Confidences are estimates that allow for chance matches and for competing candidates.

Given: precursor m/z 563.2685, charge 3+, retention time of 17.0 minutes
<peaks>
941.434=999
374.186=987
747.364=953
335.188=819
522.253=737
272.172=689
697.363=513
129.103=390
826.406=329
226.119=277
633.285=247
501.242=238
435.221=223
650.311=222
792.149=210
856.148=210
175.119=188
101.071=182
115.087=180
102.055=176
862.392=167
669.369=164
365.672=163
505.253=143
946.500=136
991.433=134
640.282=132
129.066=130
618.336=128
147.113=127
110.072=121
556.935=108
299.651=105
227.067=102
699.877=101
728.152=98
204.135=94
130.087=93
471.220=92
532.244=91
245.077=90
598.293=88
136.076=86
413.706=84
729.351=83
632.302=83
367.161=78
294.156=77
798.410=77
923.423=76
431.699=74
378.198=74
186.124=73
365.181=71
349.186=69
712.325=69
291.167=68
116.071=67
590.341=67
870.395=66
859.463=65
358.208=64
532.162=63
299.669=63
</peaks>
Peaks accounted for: 101.071 -> a2, 102.055 -> imm. E, 129.066 -> b2, 129.103 -> y1-H2O, 130.087 -> y1-NH3, 147.113 -> y1, 186.124 -> y2-H2O, 204.135 -> y2, 226.119 -> PQ internal, 227.067 -> ED-H2O internal, 245.077 -> ED internal, 291.167 -> y3, 299.651 -> b6^2, 349.186 -> b7^2, 365.181 -> y8-H2O^2, 365.672 -> y8-NH3^2, 374.186 -> y8^2, 378.198 -> y4, 413.706 -> b8^2, 431.699 -> y9^2, 435.221 -> y5, 471.220 -> b9^2, 501.242 -> b5, 522.253 -> y6, 598.293 -> b6, 632.302 -> y7-H2O, 633.285 -> y7-NH3, 650.311 -> y7, 669.369 -> a7, 697.363 -> b7, 729.351 -> y8-H2O, 747.364 -> y8, 798.410 -> a8, 826.406 -> b8, 862.392 -> y9, 923.423 -> b9-H2O, 941.434 -> b9, 991.433 -> y10
First choice: AGSREPVEDPQSGSSGK
Confidence: 99%
Elemental formula: C67H110N22O29 | Precursor mass error: +1.6 ppm | Intensity explained: 68% | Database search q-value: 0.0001 | Protein: Leucine-rich repeat flightless-interacting protein 1 (Lrrfip1, Q3UZ39) | Location: 612-628

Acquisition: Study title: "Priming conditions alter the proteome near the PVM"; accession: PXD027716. This one is from Mus musculus. Recorded for this sample: strain: T. gondii ME49 expressing GFP and luciferase; material: bone marrow-derived dendritic cells; treatment: Toxoplasma gondii infection; time: 2 h post-infection. enzyme=trypsin. Instrument used: Q Exactive HF. Fragmentation used: HCD.